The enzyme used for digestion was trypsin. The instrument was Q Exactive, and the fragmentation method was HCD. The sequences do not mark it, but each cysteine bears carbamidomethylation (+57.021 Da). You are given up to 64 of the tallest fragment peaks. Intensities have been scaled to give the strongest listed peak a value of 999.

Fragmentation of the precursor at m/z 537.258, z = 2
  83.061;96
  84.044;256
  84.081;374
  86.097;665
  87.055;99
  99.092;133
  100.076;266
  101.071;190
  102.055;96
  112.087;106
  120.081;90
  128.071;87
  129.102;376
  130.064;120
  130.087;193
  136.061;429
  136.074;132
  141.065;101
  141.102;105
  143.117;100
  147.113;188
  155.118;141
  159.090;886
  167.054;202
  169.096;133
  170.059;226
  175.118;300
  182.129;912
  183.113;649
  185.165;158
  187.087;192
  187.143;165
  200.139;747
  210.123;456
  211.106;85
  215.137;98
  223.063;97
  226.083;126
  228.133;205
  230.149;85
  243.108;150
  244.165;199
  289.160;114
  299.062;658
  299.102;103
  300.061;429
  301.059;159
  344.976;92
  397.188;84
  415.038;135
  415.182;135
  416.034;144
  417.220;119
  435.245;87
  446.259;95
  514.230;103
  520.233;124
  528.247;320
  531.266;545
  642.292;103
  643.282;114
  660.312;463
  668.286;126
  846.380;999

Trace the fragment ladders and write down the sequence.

Since the precursor at m/z 537.258 has charge 2+, its neutral mass is 1072.501 Da.

Take water plus a proton (19.018) as the start and read the y series from the C-terminus:
y1 175.118: +156.100 = R
y2 289.160: +114.042 = N
y3 417.220: +128.060 = Q
y4 531.266: +114.046 = N
y5 660.312: +129.046 = E
y6 846.380: +186.068 = W
Intact peptide (MH+) less the final y ion: 227.13 = a gap, perhaps A + R, or L/I + N, or Q + V

Together the steps give [gap 227.13]WENQNR, with each open stretch written as its mass.

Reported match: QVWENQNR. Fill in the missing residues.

- QV: calculated 227.127, observed 227.13
Calculated mass 1072.505 Da; observed 1072.501 Da.

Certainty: almost certain, 99%
Peaks accounted for: 84.044 is Imm-E-H2O; 87.055 is Imm-N; 101.071 is a1; 102.055 is Imm-E; 112.087 is Imm-R-NH3; 159.090 is Imm-W; 175.118 is y1; 200.139 is a2; 210.123 is b2-H2O; 211.106 is b2-NH3; 228.133 is b2; 289.160 is y2; 397.188 is b3-NH3; 415.182 is y6-NH3(2+); 417.220 is y3; 514.230 is y4-NH3; 528.247 is precursor-H2O(2+); 531.266 is y4; 642.292 is y5-H2O; 643.282 is y5-NH3; 660.312 is y5; 846.380 is y6